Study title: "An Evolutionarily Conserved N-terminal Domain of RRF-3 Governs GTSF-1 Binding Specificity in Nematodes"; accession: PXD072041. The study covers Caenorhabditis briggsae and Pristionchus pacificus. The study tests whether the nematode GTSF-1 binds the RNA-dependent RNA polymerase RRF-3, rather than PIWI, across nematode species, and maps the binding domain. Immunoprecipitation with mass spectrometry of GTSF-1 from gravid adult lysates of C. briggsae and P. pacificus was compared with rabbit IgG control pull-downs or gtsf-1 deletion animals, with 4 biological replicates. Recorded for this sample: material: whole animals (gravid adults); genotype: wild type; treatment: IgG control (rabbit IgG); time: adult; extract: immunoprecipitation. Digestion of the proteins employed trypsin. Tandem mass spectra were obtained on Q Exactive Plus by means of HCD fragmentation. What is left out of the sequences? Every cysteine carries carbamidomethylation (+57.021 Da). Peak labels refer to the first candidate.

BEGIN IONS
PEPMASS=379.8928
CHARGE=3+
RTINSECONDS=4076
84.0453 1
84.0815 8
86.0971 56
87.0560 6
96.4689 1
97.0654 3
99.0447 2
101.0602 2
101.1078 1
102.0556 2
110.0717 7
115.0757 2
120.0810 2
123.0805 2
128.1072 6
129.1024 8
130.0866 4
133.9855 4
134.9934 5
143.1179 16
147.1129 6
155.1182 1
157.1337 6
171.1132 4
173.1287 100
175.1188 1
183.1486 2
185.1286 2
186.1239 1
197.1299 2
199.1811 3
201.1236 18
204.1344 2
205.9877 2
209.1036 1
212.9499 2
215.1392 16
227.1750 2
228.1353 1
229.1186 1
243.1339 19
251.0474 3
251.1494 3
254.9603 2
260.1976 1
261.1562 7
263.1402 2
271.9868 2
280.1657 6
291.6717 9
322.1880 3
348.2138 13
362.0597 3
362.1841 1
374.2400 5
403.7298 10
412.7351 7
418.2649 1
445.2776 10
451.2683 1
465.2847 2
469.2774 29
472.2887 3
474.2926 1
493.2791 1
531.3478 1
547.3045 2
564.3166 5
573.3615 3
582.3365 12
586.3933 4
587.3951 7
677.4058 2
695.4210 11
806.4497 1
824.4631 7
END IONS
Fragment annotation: 147.1129 -> y1 +K; 204.1344 -> y2 +G; 261.1562 -> y3 +G; 374.2400 -> y4 +I; 445.2776 -> y5 +A; 582.3365 -> y6 +H; 291.6717 -> y6^2; 695.4210 -> y7 +L; 348.2138 -> y7^2; 824.4631 -> y8 +E; 412.7351 -> y8^2; 469.2774 -> y9^2 +L; 201.1236 -> b2 +SL; 129.1024 -> y1-18; 130.0866 -> y1-17; 186.1239 -> y2-18; 806.4497 -> y8-18; 403.7298 -> y8-18^2; 173.1287 -> a2; 143.1179 -> int IG-28; 157.1337 -> int AI-28; 171.1132 -> int IG; 185.1286 -> int AI; 199.1811 -> int LL-28; 209.1036 -> int HA; 215.1392 -> int LE-28; 227.1750 -> int LL; 228.1353 -> int IGG; 243.1339 -> int LE; 251.1494 -> int LH; 322.1880 -> int LHA; 493.2791 -> int LELH; 84.0453 -> immonium E-18; 84.0815 -> immonium K-17; 86.0971 -> immonium L/I; 101.1078 -> immonium K; 102.0556 -> immonium E; 110.0717 -> immonium H
Leading candidate: SLLELHAIGGK, confident
Chemical formula: C51H88N14O15
Share of listed intensity explained: 81%
Bond coverage: 9 of 10
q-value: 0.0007
Source protein: Ferritin (WBGene00117379, A0A2A6BMU2)
Taxon: Pristionchus pacificus
Neutral mass: 1136.657 Da